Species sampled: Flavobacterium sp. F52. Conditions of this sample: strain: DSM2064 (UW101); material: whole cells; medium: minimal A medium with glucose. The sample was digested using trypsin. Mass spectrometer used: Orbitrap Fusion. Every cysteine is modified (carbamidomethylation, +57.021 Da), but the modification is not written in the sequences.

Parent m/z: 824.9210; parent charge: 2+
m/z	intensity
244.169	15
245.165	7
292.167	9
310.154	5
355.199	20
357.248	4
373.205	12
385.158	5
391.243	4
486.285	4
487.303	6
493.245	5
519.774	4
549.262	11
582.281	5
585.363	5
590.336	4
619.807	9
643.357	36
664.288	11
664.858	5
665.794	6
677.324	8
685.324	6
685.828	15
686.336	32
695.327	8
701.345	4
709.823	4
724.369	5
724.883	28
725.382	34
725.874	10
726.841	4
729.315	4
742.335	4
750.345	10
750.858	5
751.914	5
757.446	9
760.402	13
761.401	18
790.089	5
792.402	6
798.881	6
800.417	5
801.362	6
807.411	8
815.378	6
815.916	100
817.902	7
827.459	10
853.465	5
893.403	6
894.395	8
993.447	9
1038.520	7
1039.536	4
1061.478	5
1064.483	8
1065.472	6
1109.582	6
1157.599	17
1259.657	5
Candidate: EAYKGDLDTAVLEPK
Probability: 99%
PTMs: none; Calculated mass: 1647.8356 Da; Explained intensity: 52%; Cleavages seen: 12 of 14; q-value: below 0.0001; Neutral mass: 1647.827 Da; Order taken from the database: L7-D8, P14-K15
Peak labels: 815.916: parent-H2O^2 | 643.357: y12^2 | 725.382: y13^2 iso1 | 724.883: y13^2 | 355.199: y3-H2O | 1157.599: y11 | 244.169: y2 | 760.402: y14^2 | 373.205: y3 | 664.288: b6 | 549.262: b5 | 292.167: internal YK | 757.446: y7 | 993.447: b9 | 1064.483: b10 | 582.281: b11^2 | 585.363: y5 | 486.285: y4